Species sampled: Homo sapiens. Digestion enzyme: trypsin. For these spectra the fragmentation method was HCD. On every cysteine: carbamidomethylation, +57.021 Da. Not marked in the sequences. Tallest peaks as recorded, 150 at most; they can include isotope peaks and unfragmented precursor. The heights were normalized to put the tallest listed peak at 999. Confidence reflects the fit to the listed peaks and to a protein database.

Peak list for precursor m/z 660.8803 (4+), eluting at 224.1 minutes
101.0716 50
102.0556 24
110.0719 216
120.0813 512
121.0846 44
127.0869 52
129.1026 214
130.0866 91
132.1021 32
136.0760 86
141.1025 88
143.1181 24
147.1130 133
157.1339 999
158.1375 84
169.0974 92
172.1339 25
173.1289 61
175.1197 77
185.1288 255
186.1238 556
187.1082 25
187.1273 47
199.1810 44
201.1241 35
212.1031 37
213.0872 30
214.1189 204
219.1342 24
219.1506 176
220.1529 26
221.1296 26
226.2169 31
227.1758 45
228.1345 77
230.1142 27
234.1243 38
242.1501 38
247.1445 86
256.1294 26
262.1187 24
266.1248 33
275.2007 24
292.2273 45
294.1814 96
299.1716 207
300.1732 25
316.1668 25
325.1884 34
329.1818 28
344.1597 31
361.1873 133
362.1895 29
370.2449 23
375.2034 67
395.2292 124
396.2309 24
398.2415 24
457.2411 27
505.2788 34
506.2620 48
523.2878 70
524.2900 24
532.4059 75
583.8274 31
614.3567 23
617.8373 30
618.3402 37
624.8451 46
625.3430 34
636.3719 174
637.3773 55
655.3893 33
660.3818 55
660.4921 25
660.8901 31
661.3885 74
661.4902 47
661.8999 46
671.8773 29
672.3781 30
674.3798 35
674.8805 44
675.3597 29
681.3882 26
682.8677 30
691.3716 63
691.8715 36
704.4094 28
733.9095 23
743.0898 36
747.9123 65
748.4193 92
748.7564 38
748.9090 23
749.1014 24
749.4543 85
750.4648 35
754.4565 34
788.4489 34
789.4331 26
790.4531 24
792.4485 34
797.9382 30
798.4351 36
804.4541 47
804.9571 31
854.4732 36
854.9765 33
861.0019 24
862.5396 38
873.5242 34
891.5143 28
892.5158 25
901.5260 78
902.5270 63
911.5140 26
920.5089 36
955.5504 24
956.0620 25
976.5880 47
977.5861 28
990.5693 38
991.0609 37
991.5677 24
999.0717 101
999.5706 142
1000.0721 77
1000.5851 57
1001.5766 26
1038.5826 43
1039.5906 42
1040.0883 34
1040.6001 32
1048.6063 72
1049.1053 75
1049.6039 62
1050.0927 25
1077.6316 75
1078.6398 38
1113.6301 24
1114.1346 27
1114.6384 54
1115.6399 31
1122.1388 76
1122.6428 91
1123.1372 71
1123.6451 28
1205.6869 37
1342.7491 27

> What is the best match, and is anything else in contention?
1. AINVFVSANRLIHQTNLILQTFK (very high)

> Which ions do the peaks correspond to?
  101.0716 immonium Q
  110.0719 immonium H
  120.0813 immonium F
  121.0846 immonium F isotope
  129.1026 y1-H2O
  130.0866 y1-NH3
  147.1130 y1
  157.1339 a2
  158.1375 a2 isotope
  169.0974 int. VS-H2O
  185.1288 b2
  186.1238 int. NV-CO
  187.1082 int. VS
  187.1273 int. NV-CO isotope
  199.1810 int. LI-CO
  212.1031 int. QT-H2O
  214.1189 int. NV
  219.1506 int. VF-CO
  220.1529 int. VF-CO isotope
  227.1758 int. LI
  228.1345 int. IN
  230.1142 int. QT
  242.1501 int. LQ
  247.1445 int. VF
  266.1248 int. HQ
  294.1814 y2
  299.1716 b3
  300.1732 b3 isotope
  329.1818 int. TNL
  344.1597 int. QTN
  361.1873 int. NVF
  362.1895 int. NVF isotope
  370.2449 a4
  395.2292 y3
  396.2309 y3 isotope
  398.2415 b4
  457.2411 int. QTNL
  505.2788 y4-H2O
  506.2620 y4-NH3
  523.2878 y4
  524.2900 y4 isotope
  636.3719 y5
  637.3773 y5 isotope
  671.8773 y11 2+
  672.3781 y11 2+ isotope
  749.4543 y6
  862.5396 y7
  911.5140 y15-NH3 2+
  955.5504 y16 2+
  976.5880 y8
  977.5861 y8 isotope
  999.0717 y17 2+
  999.5706 y17 2+ isotope
  1000.0721 y17 2+ 2nd isotope
  1048.6063 y18 2+
  1049.1053 y18 2+ isotope
  1049.6039 y18 2+ 2nd isotope
  1077.6316 y9
  1078.6398 y9 isotope
  1113.6301 y19-NH3 2+
  1114.1346 y19-NH3 2+ isotope
  1114.6384 b20-H2O 2+
  1122.1388 y19 2+
  1122.6428 y19 2+ isotope
  1123.1372 y19 2+ 2nd isotope
  1123.6451 y19 2+ 3rd isotope
  1205.6869 y10
  1342.7491 y11